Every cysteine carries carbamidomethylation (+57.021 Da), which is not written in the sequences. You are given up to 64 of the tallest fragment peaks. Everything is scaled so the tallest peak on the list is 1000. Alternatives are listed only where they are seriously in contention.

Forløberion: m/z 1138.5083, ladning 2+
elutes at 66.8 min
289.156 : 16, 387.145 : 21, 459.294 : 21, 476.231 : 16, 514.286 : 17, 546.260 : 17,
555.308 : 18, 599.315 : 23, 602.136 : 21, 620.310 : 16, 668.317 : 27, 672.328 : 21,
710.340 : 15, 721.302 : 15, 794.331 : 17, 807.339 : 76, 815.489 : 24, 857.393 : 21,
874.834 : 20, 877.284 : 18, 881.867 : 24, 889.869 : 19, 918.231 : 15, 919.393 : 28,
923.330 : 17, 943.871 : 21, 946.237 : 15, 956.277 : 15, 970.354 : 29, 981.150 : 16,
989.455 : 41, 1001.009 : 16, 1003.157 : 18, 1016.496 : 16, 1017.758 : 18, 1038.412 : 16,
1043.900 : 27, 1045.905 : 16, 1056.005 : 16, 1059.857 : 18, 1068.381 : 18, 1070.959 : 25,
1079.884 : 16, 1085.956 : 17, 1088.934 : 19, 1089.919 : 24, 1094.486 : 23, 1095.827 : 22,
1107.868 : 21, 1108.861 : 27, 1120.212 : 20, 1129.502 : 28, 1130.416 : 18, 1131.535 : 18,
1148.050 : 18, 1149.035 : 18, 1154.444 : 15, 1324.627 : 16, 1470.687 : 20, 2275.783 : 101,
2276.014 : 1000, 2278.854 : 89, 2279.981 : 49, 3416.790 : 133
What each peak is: {"y(3)": 289.16, "y(6)": 546.26, "y(8)": 807.34, "b(5)": 599.32, "b(6)-H2O": 710.34, "b(12)-NH3": 1324.63, "precursor-H2O(2+)": 1129.50, "precursor": 2276.01}
Candidates, best first:
* LWLGEEADAQDLQCTAEGGGR: tentative
Measured neutral mass: 2275.002 Da

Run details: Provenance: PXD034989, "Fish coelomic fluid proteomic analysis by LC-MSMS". For digestion, trypsin was used. Acquired on timsTOF Pro.